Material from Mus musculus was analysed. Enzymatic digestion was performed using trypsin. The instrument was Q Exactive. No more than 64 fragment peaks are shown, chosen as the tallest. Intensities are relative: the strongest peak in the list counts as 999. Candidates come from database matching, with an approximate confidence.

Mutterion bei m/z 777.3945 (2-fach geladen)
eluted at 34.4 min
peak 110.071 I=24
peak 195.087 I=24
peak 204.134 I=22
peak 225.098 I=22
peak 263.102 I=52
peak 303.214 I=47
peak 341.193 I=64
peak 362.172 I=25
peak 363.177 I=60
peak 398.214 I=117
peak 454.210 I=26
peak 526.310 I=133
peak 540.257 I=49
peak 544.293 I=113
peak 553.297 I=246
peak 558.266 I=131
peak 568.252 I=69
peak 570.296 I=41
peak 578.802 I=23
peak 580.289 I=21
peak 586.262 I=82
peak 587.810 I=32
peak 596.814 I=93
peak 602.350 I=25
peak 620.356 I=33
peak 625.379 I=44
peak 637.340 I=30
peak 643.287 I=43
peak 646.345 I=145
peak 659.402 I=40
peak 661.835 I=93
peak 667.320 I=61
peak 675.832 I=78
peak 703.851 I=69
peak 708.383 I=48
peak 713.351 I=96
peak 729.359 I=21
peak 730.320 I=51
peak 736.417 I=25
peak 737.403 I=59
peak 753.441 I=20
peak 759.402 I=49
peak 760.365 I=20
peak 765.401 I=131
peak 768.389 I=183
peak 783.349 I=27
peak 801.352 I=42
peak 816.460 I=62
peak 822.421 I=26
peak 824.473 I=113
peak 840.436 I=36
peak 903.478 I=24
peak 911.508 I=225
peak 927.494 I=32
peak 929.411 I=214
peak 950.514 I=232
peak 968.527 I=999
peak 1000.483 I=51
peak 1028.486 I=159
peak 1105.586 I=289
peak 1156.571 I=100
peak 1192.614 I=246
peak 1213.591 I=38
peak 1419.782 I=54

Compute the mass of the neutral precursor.
1552.774 Da. Working: subtract the proton mass 1.00728 from the m/z, then multiply by 2.

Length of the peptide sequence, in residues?
15 residues long.

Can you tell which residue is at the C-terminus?
K, lysine.

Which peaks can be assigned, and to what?
m/z 204.134: y2
m/z 341.193: y3
m/z 398.214: y4
m/z 526.310: y5
m/z 625.379: y6
m/z 753.441: y7
m/z 824.473: y8
m/z 911.508: y9
m/z 968.527: y10
m/z 1105.586: y11
m/z 553.297: y11(2+)
m/z 1192.614: y12
m/z 596.814: y12(2+)
m/z 646.345: y13(2+)
m/z 703.851: y14(2+)
m/z 263.102: b2
m/z 362.172: b3
m/z 586.262: b5
m/z 643.287: b6
m/z 730.320: b7
m/z 801.352: b8
m/z 929.411: b9
m/z 1028.486: b10
m/z 1156.571: b11
m/z 1213.591: b12
m/z 675.832: b13(2+)
m/z 736.417: y7-NH3
m/z 950.514: y10-H2O
m/z 544.293: y11-H2O(2+)
m/z 587.810: y12-H2O(2+)
m/z 637.340: y13-H2O(2+)
m/z 568.252: b5-H2O
m/z 783.349: b8-H2O
m/z 667.320: b13-NH3(2+)
m/z 558.266: a5
m/z 1000.483: a10
m/z 768.389: p-H2O(2+)
m/z 195.087: internal-HG
m/z 225.098: internal-SH
m/z 110.071: imm. H

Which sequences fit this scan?
FDVSHGSAQVKGHGK
Certainty: 99%
Other candidates: none found